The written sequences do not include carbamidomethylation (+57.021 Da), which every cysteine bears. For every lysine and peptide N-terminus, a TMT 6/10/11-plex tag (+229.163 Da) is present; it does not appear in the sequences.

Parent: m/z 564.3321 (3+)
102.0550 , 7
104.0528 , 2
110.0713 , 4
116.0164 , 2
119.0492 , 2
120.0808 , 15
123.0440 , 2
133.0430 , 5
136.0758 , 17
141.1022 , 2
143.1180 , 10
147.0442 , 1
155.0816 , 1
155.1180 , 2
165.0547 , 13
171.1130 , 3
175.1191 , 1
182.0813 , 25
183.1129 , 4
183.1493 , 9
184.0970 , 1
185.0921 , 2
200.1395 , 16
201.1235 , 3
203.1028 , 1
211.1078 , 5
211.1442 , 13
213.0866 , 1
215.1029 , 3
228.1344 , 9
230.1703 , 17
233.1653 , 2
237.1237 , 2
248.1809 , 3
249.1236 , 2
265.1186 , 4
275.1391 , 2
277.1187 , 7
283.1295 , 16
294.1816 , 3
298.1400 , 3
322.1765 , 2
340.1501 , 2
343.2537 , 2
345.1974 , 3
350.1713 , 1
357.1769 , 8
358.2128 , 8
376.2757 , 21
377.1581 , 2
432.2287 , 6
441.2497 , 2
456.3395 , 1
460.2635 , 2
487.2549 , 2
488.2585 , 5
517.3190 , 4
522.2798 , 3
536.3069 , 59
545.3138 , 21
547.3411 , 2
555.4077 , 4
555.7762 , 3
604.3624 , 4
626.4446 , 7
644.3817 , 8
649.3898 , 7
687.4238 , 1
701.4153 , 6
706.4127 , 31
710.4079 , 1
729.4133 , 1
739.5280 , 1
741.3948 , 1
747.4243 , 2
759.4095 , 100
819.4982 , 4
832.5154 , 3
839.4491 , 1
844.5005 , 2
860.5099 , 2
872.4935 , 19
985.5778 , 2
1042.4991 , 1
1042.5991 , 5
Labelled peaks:
mz,ion
133.0430,imm. C(cam)
143.1180,int IG-CO
171.1130,int IG
183.1129,int SL-H2O
201.1235,int SL
215.1029,int VD
230.1703,tag ion
345.1974,b1
376.2757,y1
432.2287,b2
517.3190,a3
536.3069,y2
545.3138,b3
644.3817,b4
649.3898,y3
706.4127,y4
741.3948,b5-H2O
759.4095,b5
819.4982,y5
844.5005,a6
872.4935,b6
985.5778,b7
1042.5991,b8
Suggested sequence: DSLVDIIGICK
Certainty: 0.99
Mods: only the fixed ones
Monoisotopic mass: 1689.9741 Da
Share of listed intensity explained: 55%
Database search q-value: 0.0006
Protein's organism: Homo sapiens
Measured neutral mass: 1689.974 Da
Residues the ladder does not order: none

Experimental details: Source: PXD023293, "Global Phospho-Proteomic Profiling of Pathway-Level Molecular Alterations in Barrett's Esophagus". Sample organism: Homo sapiens. Recorded for this sample: material: esophageal biopsy; multiplexed: Barrett's esophagus, paired adjacent normal and non-Barrett's control biopsies. Proteins were subjected to digestion with trypsin. Mass spectrometer used: Q Exactive HF-X. Where isotope peaks gave a fragment's charge, it was converted to its singly charged m/z.